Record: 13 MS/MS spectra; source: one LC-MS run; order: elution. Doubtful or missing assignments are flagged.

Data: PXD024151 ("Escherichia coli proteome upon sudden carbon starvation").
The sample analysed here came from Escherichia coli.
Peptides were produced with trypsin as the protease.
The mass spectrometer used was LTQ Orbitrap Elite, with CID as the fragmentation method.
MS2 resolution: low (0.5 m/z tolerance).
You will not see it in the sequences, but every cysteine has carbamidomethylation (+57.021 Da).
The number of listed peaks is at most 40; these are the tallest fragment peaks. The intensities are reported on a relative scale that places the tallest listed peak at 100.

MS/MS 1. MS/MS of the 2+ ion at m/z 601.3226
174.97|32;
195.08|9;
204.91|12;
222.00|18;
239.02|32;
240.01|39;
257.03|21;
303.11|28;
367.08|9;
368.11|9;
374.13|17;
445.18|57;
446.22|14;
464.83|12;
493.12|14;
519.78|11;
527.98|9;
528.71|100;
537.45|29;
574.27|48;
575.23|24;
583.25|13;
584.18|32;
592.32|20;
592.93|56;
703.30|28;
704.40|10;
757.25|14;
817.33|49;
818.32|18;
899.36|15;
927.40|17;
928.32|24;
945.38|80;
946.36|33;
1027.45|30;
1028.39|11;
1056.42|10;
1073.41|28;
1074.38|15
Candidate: KQQNEEAAKR 99%
Mass error: +7.9 ppm
Observed mass: 1200.631 Da
Peak labels: 174.97 y_1, 239.02 b_2-H2O, 240.01 b_2-NH3, 257.03 b_2, 303.11 y_2, 367.08 b_3-H2O, 368.11 b_3-NH3, 374.13 y_3, 445.18 y_4, 446.22 y_4 M+1, 537.45 y_9++, 574.27 y_5, 575.23 y_5 M+1, 592.32 parent-H2O++, 703.30 y_6, 704.40 y_6 M+1, 757.25 b_6, 817.33 y_7, 818.32 y_7 M+1, 899.36 b_8, 927.40 y_8-H2O, 928.32 y_8-NH3, 945.38 y_8, 946.36 y_8 M+1, 1027.45 b_9, 1028.39 b_9 M+1, 1056.42 y_9-NH3, 1073.41 y_9, 1074.38 y_9 M+1

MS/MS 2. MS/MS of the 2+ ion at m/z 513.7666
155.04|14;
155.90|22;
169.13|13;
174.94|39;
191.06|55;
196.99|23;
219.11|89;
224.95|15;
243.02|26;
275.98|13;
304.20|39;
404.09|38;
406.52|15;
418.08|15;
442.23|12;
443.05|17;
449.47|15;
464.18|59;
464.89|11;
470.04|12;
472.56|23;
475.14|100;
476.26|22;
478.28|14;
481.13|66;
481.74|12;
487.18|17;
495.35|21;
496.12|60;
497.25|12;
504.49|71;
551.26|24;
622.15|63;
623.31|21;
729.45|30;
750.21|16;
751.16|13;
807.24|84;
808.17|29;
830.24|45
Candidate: VPTGTQTVSH 99%
Mass error: +4.4 ppm
Observed mass: 1025.519 Da
Peak labels: 155.90 y_1, 169.13 a_2, 196.99 b_2, 224.95 y_2-H2O, 243.02 y_2, 443.05 y_4, 464.18 y_9++, 504.49 parent-H2O++, 830.24 y_8

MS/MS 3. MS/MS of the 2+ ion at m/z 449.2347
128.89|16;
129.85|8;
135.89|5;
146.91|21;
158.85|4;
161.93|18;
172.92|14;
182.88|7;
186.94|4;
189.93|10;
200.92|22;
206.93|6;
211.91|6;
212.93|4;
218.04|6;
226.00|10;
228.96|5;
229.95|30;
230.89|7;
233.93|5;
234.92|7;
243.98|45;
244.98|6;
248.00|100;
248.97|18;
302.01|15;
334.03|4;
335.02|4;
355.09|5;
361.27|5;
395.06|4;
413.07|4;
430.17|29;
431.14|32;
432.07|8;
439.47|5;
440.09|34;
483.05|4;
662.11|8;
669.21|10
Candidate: EVWQHAK 98%
Mass error: +4.9 ppm
Observed mass: 896.455 Da
Peak labels: 146.91 y_1, 218.04 y_2, 228.96 b_2, 355.09 y_3, 440.09 parent-H2O++, 669.21 y_5

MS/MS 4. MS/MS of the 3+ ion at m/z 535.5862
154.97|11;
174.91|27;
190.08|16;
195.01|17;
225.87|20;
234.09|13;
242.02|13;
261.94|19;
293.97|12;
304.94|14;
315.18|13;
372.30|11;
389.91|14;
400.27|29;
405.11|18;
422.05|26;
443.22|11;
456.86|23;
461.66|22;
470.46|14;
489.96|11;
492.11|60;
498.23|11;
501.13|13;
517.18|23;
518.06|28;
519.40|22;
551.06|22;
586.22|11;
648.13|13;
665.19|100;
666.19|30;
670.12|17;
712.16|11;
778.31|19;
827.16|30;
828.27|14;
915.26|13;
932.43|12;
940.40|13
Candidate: SQREYYLNEQM[+15.9949]K 99%
Mass error: +4.2 ppm
Observed mass: 1603.737 Da
Peak labels: 293.97 y_2, 389.91 y_6++, 405.11 y_3-NH3 or b_6-H2O++, 422.05 y_3, 461.66 b_7-H2O++, 501.13 b_4, 551.06 y_4, 665.19 y_5, 666.19 y_5 M+1, 778.31 y_6, 827.16 b_6, 828.27 b_6 M+1, 940.40 b_7

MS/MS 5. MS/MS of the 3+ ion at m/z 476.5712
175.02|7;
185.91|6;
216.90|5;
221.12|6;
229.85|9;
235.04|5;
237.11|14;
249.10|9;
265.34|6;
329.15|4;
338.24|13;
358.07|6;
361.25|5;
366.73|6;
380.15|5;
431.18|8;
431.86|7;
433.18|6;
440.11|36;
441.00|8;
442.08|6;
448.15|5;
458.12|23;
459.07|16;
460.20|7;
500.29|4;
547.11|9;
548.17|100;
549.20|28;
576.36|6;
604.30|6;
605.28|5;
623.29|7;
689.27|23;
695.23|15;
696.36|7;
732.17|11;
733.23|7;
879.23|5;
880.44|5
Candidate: RGFEGGQM[+15.9949]PLYR with an M+1 precursor 85%
Observed mass: 1426.692 Da (M+1 peak)
Peak labels: 175.02 y_1, 338.24 y_2, 366.73 b_7++, 431.18 b_8-H2O++, 433.18 y_3-H2O, 440.11 b_8++, 547.11 b_5, 548.17 y_4, 549.20 y_4 M+1, 604.30 b_6, 695.23 y_5, 696.36 y_5 M+1, 732.17 b_7, 879.23 b_8, 880.44 y_7

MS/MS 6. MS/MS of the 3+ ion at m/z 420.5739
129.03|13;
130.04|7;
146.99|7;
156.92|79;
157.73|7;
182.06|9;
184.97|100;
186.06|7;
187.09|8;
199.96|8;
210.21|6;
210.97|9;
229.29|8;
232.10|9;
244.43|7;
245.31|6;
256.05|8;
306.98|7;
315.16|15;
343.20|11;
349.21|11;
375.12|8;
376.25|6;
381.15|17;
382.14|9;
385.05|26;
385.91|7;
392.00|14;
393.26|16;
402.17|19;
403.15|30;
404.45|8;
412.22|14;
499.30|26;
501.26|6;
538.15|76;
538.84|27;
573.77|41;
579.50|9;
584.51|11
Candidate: LAAQDPLKFEK 99%
Mass error: +6.1 ppm
Observed mass: 1258.700 Da
Peak labels: 146.99 y_1, 156.92 a_2, 184.97 b_2, 256.05 b_3, 381.15 y_6++, 499.30 b_5, 538.15 y_9++, 573.77 y_10++

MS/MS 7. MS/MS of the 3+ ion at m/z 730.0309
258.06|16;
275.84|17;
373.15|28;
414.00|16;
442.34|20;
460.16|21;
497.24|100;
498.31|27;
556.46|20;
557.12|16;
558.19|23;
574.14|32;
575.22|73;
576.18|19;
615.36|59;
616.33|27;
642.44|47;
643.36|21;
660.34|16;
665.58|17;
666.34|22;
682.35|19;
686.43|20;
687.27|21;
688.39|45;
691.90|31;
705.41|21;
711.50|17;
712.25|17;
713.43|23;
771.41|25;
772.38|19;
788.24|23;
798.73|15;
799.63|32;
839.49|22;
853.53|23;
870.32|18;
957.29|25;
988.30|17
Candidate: [-17.0265]-QFNSDITVTNLDGTGKPANGR 90%
Mass error: +7.0 ppm
Observed mass: 2187.071 Da
Peak labels: 373.15 b_3, 460.16 b_4, 497.24 y_5-NH3, 498.31 y_5-NH3 M+1, 557.12 b_5-H2O, 558.19 b_5-NH3, 575.22 b_5, 576.18 b_5 M+1, 642.44 y_6, 643.36 y_6 M+1, 660.34 a_6, 666.34 b_12++, 682.35 y_7-NH3, 688.39 b_6, 771.41 b_7-H2O, 839.49 y_9-H2O, 870.32 b_8-H2O

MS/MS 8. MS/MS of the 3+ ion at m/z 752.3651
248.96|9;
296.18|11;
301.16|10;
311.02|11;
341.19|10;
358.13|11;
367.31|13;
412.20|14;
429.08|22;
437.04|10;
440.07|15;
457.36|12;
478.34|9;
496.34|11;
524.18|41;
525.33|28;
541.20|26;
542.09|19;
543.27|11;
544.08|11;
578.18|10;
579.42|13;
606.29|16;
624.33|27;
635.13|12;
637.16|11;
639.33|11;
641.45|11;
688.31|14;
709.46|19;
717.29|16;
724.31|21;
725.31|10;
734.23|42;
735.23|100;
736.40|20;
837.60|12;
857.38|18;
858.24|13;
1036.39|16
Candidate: NAGDAIMQVYDGTKPM[+15.9949]DVVSK 45% or NAGDAIM[+15.9949]QVYDGTKPMDVVSK 15%
Localization is not certain.
Observed mass: 2254.073 Da
Peak labels for the first candidate: 341.19 b_4-NH3, 358.13 b_4, 412.20 b_5-NH3, 429.08 b_5, 524.18 b_6-H2O, 857.38 y_15++

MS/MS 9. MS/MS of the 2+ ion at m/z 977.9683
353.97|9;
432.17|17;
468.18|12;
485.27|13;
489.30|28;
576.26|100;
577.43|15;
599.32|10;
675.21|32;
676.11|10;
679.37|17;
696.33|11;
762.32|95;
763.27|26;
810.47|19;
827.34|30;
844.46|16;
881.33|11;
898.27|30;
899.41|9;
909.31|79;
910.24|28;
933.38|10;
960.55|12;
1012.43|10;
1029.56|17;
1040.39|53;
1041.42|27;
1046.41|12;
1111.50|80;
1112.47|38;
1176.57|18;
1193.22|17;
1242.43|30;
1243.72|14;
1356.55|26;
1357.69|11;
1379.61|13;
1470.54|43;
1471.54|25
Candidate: GISNLNNMAMFSVSGPGMK 99%
Mass error: +5.6 ppm
Observed mass: 1953.922 Da
Peak labels: 353.97 b_4-H2O, 432.17 y_4, 468.18 b_5-NH3, 485.27 b_5, 489.30 y_5, 576.26 y_6, 577.43 y_6 M+1, 599.32 b_6, 675.21 y_7, 676.11 y_7 M+1, 696.33 b_7-NH3, 762.32 y_8, 763.27 y_8 M+1, 827.34 b_8-NH3, 844.46 b_8, 898.27 b_9-NH3, 899.41 b_9-NH3 M+1, 909.31 y_9, 910.24 y_9 M+1, 1040.39 y_10, 1041.42 y_10 M+1, 1046.41 b_10, 1111.50 y_11, 1112.47 y_11 M+1, 1176.57 b_11-NH3, 1242.43 y_12, 1356.55 y_13, 1357.69 y_13 M+1, 1379.61 b_13, 1470.54 y_14, 1471.54 y_14 M+1

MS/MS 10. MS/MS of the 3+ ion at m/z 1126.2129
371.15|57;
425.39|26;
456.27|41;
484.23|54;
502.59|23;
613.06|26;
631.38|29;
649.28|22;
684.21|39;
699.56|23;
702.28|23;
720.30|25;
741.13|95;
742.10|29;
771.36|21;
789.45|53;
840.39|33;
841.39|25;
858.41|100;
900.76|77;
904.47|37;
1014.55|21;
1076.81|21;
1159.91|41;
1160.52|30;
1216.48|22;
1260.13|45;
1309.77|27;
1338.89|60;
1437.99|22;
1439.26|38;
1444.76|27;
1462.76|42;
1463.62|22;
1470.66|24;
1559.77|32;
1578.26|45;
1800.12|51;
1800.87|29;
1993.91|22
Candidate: EGSDIEAGVSLYQIDPATYQATYDSAKGDLAK 90%
Mass error: +5.2 ppm
Observed mass: 3375.617 Da
Peak labels: 371.15 b_4-H2O, 484.23 b_5-H2O, 631.38 y_6, 684.21 b_7-H2O or y_13++, 702.28 b_7, 789.45 y_8, 840.39 b_9-H2O or y_23+++, 858.41 b_9, 900.76 y_17++, 904.47 y_9, 1014.55 y_19++, 1159.91 y_21++, 1216.48 y_22++, 1260.13 y_23++, 1309.77 y_24++, 1437.99 b_27++, 1444.76 b_14-H2O, 1462.76 b_14, 1463.62 b_14 M+1, 1559.77 b_15-H2O

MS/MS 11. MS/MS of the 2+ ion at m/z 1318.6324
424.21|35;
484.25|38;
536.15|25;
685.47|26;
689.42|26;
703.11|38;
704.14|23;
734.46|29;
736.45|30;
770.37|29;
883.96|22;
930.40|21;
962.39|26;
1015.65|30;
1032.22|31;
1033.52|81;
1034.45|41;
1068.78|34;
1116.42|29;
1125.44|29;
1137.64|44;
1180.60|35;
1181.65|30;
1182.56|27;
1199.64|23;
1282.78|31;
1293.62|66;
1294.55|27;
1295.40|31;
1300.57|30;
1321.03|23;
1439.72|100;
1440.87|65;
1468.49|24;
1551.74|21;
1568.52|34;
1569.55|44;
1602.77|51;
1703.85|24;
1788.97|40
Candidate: AFAEENWWYLPVDAQLSGDEPAK 90%
Mass error: +10.3 ppm
Observed mass: 2635.250 Da
Peak labels: 703.11 y_7, 1015.65 y_10, 1180.60 b_9-NH3, 1181.65 b_9-NH3 M+1, 1293.62 b_10-NH3, 1294.55 b_10-NH3 M+1, 1439.72 y_14, 1440.87 y_14 M+1, 1602.77 y_15, 1788.97 y_16

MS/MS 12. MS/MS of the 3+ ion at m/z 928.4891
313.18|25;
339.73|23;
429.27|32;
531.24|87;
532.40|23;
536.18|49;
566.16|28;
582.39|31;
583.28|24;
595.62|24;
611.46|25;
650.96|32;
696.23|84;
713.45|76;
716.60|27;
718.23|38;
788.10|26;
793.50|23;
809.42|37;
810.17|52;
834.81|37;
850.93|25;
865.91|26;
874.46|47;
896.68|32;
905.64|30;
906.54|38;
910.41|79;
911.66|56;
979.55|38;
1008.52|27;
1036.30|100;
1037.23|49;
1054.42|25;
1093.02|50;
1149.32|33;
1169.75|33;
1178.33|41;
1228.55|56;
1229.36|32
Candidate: ANAATGNLNILLPMVTSLDEVDEARR 90%
Mass error: +6.1 ppm
Observed mass: 2782.445 Da
Peak labels: 313.18 y_2-H2O, 429.27 b_5, 531.24 y_4, 532.40 y_4 M+1, 595.62 y_10++, 713.45 b_8, 809.42 y_14++, 865.91 y_15++, 874.46 y_7, 1036.30 y_18++, 1093.02 y_19++, 1178.33 y_21++, 1228.55 y_22++

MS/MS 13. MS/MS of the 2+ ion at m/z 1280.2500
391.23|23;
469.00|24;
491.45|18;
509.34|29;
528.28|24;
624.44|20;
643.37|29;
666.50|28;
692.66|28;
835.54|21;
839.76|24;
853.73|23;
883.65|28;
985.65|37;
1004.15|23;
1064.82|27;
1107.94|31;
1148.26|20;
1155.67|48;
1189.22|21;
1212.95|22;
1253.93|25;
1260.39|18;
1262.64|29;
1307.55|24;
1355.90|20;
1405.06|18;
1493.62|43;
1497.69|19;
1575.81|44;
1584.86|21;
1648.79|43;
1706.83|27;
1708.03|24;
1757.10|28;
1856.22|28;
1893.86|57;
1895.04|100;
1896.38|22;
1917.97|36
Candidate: VLINLLPNTPETVGIINQQLLEK 60%
Observed mass: 2558.485 Da
Peak labels: 666.50 b_6, 985.65 y_8, 1004.15 y_18++, 1155.67 y_10, 1355.90 y_12, 1405.06 b_13, 1893.86 y_17